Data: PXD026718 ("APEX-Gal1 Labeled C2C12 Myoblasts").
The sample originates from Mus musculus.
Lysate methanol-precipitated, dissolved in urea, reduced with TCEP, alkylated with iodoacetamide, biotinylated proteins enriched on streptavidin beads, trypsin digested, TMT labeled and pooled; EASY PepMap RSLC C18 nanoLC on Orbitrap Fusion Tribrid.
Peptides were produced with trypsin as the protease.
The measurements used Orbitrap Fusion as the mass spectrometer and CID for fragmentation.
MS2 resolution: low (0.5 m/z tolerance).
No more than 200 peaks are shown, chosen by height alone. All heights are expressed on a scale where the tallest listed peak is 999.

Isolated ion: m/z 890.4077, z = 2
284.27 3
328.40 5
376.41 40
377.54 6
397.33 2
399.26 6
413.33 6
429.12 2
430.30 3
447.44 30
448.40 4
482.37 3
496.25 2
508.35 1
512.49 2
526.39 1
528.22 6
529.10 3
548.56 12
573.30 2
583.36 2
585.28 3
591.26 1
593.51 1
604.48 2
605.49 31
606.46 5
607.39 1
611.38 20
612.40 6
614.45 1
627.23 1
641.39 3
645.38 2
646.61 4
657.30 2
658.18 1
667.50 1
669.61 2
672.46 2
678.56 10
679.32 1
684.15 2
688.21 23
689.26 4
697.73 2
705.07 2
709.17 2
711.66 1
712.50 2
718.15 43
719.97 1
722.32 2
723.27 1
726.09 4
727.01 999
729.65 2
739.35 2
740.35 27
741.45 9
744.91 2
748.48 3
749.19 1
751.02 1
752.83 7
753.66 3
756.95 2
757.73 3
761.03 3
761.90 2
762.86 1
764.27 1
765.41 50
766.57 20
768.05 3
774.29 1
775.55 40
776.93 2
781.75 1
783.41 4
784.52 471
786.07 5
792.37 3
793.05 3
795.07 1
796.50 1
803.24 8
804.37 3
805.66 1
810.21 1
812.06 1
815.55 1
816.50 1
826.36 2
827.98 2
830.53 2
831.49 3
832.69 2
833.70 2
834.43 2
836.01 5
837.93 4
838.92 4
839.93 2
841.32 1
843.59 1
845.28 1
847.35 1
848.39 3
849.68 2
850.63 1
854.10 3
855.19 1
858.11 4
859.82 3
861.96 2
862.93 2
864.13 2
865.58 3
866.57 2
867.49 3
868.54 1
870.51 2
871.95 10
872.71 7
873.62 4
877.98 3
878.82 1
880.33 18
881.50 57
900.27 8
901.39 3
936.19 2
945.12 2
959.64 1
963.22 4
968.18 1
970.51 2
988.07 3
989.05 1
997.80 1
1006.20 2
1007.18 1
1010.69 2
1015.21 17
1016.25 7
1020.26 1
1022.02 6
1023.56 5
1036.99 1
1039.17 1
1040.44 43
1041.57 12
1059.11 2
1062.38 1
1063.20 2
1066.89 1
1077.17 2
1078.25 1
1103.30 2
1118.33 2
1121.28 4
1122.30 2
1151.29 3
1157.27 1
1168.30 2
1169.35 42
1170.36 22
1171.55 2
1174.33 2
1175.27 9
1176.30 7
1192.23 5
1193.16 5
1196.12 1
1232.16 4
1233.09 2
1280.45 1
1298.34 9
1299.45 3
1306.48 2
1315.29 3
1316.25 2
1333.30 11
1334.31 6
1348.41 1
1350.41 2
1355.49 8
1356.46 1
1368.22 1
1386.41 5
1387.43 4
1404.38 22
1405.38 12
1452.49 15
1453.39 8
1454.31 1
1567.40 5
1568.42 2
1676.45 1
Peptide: LVDPGEEC(cam)DC(cam)GTAK(tmt)
Estimated confidence: confident, 99%
PTMs: carbamidomethylation on C8, carbamidomethylation on C10 and a TMT 6/10/11-plex tag on K14 | Theoretical neutral mass: 1778.8018 Da | Bonds covered: 8 of 13 | From protein: Disintegrin and metalloproteinase domain-containing protein 9 (Adam9, Q61072) | Residues: 421-434
Peak labels: y(1) at 376.41; y(1) M+1 at 377.54; y(2) at 447.44; y(2) M+1 at 448.40; y(4) at 605.49; y(4) M+1 at 606.46; b(6) at 611.38; b(6) M+1 at 612.40; y(11)(2+) at 727.01; b(7) at 740.35; b(7) M+1 at 741.45; y(5) at 765.41; y(5) M+1 at 766.57; y(12)-H2O(2+) at 775.55; y(12)(2+) at 784.52; parent-H2O(2+) at 881.50; y(7) at 1040.44; y(7) M+1 at 1041.57; y(8) at 1169.35; y(8) M+1 at 1170.36; b(13) at 1404.38; b(13) M+1 at 1405.38